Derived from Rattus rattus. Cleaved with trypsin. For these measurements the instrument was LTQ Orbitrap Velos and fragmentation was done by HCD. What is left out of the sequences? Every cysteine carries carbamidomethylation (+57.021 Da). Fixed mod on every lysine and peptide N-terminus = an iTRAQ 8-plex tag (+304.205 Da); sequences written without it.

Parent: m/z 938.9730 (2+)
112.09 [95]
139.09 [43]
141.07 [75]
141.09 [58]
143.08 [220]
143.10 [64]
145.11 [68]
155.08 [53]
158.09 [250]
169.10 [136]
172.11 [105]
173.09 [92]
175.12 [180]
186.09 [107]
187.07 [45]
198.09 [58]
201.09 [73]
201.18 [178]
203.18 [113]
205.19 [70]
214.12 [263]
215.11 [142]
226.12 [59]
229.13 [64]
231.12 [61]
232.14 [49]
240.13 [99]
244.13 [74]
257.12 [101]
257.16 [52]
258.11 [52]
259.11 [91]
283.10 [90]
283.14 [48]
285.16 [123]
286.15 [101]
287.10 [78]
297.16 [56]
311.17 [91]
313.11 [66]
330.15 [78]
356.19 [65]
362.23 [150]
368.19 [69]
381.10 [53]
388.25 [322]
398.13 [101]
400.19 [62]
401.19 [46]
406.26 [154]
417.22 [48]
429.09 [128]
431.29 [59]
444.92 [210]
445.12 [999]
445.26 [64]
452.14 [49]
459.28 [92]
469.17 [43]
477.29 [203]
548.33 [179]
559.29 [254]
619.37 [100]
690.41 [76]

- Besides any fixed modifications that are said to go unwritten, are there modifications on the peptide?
  None.

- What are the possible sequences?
  TAAAAAAAEGNDAAGGAGR
Estimated probability: 99%

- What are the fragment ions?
  * 112.09 = immonium R-NH3
* 158.09 = y1-NH3
* 175.12 = y1
* 186.09 = internal AGG
* 214.12 = internal AAA
* 215.11 = y2-NH3
* 232.14 = y2
* 257.12 = internal AAGG
* 258.11 = internal AEG
* 285.16 = internal AAAA
* 286.15 = y3-NH3
* 287.10 = internal GND
* 400.19 = y5-NH3
* 406.26 = b1
* 417.22 = y5
* 459.28 = b2-H2O
* 477.29 = b2
* 548.33 = b3
* 559.29 = y7
* 619.37 = b4
* 690.41 = b5

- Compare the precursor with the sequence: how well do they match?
  m/z (calc) = 938.9744; error = -1.5 ppm.